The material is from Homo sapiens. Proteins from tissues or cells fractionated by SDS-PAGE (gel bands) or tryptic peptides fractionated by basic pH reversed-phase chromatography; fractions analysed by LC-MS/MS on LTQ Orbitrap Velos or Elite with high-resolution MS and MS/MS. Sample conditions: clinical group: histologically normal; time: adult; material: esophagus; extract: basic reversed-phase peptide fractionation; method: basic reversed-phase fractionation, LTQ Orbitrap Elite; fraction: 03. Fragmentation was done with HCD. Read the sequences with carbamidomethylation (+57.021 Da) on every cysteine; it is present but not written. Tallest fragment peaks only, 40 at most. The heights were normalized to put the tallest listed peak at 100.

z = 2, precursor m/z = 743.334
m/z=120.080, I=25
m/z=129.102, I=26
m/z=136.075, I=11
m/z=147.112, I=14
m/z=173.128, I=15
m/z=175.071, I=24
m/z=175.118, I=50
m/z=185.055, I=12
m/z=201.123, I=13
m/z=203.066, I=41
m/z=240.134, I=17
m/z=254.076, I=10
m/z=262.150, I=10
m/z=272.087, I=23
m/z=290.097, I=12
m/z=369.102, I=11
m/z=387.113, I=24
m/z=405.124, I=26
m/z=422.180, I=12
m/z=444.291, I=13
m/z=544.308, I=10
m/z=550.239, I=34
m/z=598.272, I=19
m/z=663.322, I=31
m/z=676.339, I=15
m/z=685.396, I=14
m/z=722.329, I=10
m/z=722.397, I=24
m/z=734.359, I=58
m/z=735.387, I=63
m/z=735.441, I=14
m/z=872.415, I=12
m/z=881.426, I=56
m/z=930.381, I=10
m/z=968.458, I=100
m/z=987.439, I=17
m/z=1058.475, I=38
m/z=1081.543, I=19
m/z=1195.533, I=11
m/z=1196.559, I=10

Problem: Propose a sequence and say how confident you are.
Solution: DSSDLSFAIQCSR 99%

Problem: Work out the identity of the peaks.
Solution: 120.080 [immonium F], 173.128 [int LS-CO], 175.071 [a2], 175.118 [y1], 185.055 [b2-H2O], 201.123 [int LS], 203.066 [b2], 262.150 [y2], 272.087 [b3-H2O], 290.097 [b3], 387.113 [b4-H2O], 405.124 [b4], 422.180 [y3], 550.239 [y4], 663.322 [y5], 734.359 [y6], 881.426 [y7], 968.458 [y8], 1081.543 [y9], 1196.559 [y10]

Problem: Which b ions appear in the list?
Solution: b2, b3 and b4.

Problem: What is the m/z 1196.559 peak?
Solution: m/z 1196.559 corresponds to y10, i.e. the last 10 residues (DLSFAIQCSR), charge 1+.